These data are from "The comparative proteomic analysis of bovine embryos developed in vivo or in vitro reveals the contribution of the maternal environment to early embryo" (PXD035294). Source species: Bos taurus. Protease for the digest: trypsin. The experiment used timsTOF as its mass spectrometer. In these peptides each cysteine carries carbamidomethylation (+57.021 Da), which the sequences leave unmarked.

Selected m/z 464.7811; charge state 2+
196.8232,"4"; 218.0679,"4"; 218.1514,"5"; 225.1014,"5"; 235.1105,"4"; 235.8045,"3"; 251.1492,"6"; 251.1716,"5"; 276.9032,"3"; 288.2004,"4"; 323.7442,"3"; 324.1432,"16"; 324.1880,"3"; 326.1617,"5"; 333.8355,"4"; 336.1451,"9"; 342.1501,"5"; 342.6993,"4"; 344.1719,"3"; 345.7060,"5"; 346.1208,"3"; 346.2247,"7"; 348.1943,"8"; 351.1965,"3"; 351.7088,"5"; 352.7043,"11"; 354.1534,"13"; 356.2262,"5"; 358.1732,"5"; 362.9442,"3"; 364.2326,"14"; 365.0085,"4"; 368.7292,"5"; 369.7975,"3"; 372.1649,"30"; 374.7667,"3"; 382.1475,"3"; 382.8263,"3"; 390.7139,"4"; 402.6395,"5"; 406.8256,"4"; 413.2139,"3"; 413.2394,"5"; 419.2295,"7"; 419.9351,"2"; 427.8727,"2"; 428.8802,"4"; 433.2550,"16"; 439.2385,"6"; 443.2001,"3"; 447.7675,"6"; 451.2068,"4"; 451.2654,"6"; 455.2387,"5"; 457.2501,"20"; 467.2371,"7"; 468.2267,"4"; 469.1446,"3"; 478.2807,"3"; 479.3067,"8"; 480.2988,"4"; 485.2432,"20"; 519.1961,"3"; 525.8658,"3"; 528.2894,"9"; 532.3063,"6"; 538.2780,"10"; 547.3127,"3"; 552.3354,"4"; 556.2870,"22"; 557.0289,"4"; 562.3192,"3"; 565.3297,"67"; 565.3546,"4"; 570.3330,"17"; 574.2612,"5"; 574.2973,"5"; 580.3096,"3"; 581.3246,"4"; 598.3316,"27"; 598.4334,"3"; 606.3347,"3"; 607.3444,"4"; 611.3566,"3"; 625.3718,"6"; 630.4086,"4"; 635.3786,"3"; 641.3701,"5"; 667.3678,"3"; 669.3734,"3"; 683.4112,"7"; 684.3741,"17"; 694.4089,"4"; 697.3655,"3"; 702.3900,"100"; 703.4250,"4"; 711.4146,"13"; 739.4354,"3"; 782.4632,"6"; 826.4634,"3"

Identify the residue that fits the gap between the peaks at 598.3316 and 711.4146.
They sit 113.0830 apart, and that matches leucine or isoleucine (L/I) (residue mass 113.0841).

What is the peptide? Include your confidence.
LLHSFLAK
Probability: 99%

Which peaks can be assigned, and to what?
- 218.1514: y2
- 346.2247: b3-H2O
- 354.1534: HSF-H2O internal
- 364.2326: b3
- 372.1649: HSF internal
- 419.2295: SFLA internal
- 433.2550: b4-H2O
- 451.2654: b4
- 565.3297: y5
- 570.3330: a5
- 598.3316: b5
- 684.3741: y6-H2O
- 702.3900: y6
- 711.4146: b6